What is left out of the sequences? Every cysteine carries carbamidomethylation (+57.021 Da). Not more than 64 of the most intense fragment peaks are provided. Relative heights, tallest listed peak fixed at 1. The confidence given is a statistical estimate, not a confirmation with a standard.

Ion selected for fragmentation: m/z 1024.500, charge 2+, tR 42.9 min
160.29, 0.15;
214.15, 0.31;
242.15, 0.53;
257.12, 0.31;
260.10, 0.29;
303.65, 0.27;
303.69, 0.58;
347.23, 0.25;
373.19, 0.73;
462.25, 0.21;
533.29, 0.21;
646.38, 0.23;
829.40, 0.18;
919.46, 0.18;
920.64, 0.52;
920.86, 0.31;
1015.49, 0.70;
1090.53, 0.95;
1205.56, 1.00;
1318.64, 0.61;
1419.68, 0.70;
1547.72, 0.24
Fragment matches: [(347.23, "y3 +SLK"), (462.25, "y4 +D"), (533.29, "y5 +A"), (646.38, "y6 +L"), (919.46, "y9 +GSE"), (1090.53, "y11 +GN"), (1205.56, "y12 +D"), (1318.64, "y13 +L"), (1419.68, "y14 +T"), (242.15, "b2 +QL"), (373.19, "b3 +M"), (1015.49, "b9"), (829.40, "y16-H2O 2+"), (214.15, "a2"), (257.12, "internal QQ"), (260.10, "internal MQ")]
Match: QLMQQTLDGNGSELADSLK
Estimated probability: 99%
Chemical formula: C84H142N24O33S
Monoisotopic mass: 2046.9892 Da
Cleavages seen: 12 of 18
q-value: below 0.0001
Measured neutral mass: 2046.985 Da
Order not shown by the fragments: Q1-L2, G11-E13, S17-K19

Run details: Sample: Burkholderia sp. H5.7(2011). The sample: strain: SRS-46; genome: SAMN08567954; material: cells; treatment: untreated (no uranium); dose: 0 µM uranium; time: 1 day; medium: 4 M medium with 0.04% yeast extract. The protease used was trypsin. The experiment used Q Exactive as its mass spectrometer.